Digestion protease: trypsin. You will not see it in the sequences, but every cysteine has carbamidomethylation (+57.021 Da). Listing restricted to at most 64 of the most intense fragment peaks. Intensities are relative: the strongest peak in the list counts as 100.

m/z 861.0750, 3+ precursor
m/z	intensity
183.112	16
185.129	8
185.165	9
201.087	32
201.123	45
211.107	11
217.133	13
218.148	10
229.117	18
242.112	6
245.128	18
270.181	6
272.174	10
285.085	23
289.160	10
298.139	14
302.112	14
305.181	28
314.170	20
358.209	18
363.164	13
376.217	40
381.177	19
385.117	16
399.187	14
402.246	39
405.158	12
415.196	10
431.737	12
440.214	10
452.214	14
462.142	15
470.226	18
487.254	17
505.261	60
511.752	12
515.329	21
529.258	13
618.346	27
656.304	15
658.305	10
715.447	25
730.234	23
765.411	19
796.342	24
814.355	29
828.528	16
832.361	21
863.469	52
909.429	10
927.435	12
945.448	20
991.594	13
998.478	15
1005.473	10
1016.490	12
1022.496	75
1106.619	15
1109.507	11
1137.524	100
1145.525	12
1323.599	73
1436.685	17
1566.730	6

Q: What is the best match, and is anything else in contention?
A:
1. EVSTAEGSALAELWDCPFIEASAK (very strong)

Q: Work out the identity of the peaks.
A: {"185.129": "AL internal", "201.087": "AE internal", "201.123": "a2", "211.107": "b2-18", "217.133": "PF-28 internal", "218.148": "y2", "229.117": "b2", "245.128": "PF internal", "298.139": "b3-18", "302.112": "WD internal", "305.181": "y3", "314.170": "LAE internal", "358.209": "y4-18", "376.217": "y4", "399.187": "b4-18", "405.158": "CPF internal", "415.196": "LWD internal", "431.737": "y8^2+", "462.142": "WDC internal", "470.226": "b5-18", "487.254": "y5-18", "505.261": "y5", "511.752": "y9^2+", "618.346": "y6", "765.411": "y7", "814.355": "b9-18", "832.361": "b9", "927.435": "b10-18", "945.448": "b10", "998.478": "b11-18", "1005.473": "y9-17", "1016.490": "b11", "1022.496": "y9", "1137.524": "y10", "1145.525": "b12", "1323.599": "y11", "1436.685": "y12"}

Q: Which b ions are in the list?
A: b2, b9, b10, b11 and b12.

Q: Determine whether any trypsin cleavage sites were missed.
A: The peptide contains none.

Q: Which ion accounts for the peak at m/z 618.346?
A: The ion y6 gives the peak at m/z 618.346; it corresponds to the last 6 residues (IEASAK), charge 1+.

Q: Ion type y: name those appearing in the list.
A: y2, y3, y4, y5, y6, y7, y8, y9, y10, y11 and y12.